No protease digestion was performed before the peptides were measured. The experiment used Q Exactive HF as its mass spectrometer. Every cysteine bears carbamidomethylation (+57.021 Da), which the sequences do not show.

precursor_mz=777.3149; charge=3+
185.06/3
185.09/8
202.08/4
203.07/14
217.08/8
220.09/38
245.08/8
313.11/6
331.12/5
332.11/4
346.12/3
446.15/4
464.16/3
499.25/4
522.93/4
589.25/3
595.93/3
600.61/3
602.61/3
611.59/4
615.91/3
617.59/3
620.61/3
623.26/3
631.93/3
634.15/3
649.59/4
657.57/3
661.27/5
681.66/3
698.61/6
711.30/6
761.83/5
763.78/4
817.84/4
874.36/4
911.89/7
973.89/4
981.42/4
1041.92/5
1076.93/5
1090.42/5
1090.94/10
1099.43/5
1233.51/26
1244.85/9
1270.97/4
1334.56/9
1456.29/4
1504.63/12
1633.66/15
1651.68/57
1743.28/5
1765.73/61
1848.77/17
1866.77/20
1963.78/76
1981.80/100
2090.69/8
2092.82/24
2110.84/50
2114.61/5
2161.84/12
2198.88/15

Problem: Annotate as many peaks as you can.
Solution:
220.09,y2
464.16,y4
185.09,b2
499.25,b5
981.42,b9
1233.51,b11
1334.56,b12
711.30,b13++
761.83,b14++
1651.68,b15
1765.73,b16
1866.77,b17
1981.80,b18
2110.84,b19
1099.43,b20++
202.08,y2-H2O
203.07,y2-NH3
331.12,y3-H2O
332.11,y3-NH3
446.15,y4-H2O
2198.88,y20-H2O
1504.63,b14-H2O
1633.66,b15-H2O
817.84,b15-NH3++
874.36,b16-H2O++
1848.77,b17-H2O
1963.78,b18-H2O
2092.82,b19-H2O
1090.42,b20-H2O++
1090.94,b20-NH3++
217.08,int(DT)
245.08,int(ED)
346.12,int(TDE)

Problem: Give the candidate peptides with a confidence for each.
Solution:
1. [Acetyl]-AAAKDTHEDHDTSTENTDESN (firm, 99%)

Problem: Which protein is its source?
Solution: Ran-specific GTPase-activating protein (RANBP1, P43487), residues 2 to 22.

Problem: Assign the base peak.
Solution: The peak at m/z 1981.80 is the ion b18, which here means the first 18 residues (AAAKDTHEDHDTSTENTD), charge 1+.

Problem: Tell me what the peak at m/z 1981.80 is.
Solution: m/z 1981.80 is identified as b18, representing the first 18 residues (AAAKDTHEDHDTSTENTD), charge 1+.

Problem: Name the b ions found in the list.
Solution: b2, b5, b9, b11, b12, b13, b14, b15, b16, b17, b18, b19 and b20.